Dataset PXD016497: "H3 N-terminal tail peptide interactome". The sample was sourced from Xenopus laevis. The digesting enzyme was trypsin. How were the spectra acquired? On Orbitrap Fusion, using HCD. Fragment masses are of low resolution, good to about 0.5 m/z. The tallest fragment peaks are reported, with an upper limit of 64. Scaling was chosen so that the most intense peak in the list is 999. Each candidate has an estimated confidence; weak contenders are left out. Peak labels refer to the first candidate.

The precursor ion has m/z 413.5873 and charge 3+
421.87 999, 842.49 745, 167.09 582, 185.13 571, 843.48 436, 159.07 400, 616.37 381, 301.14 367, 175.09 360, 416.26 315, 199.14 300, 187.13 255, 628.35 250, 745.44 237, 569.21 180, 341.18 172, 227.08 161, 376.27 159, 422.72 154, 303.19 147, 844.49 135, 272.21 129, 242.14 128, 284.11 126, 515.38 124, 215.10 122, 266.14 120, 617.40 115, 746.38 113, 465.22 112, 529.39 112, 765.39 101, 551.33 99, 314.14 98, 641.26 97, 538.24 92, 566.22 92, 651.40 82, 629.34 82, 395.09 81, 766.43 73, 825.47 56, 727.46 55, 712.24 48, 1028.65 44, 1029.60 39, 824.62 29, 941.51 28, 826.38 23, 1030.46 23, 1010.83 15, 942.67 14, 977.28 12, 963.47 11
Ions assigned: y(1) (175.09) | y(2) (303.19) | y(3) (416.26) | y(4) (529.39) | y(5) (616.37) | y(6) (745.44) | y(7) (842.49) | y(7)^2 (421.87) | y(8) (941.51) | y(9) (1028.65) | b(4)^2 (199.14) | y(6)-H2O (727.46) | y(7)-H2O (824.62) | y(7)-NH3 (825.47) | y(5) iso1 (617.40) | y(6) iso1 (746.38) | y(7)-NH3 iso1 (826.38) | y(7) iso1 (843.48) | y(8) iso1 (942.67)
Best match: LPSVPESLLKR (99%)
Modified residues: none
Precursor mass error: +0.5 ppm
Backbone bonds with an ion: 9 of 10
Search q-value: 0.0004
Observed mass: 1237.740 Da
Order taken from the database: L1-P2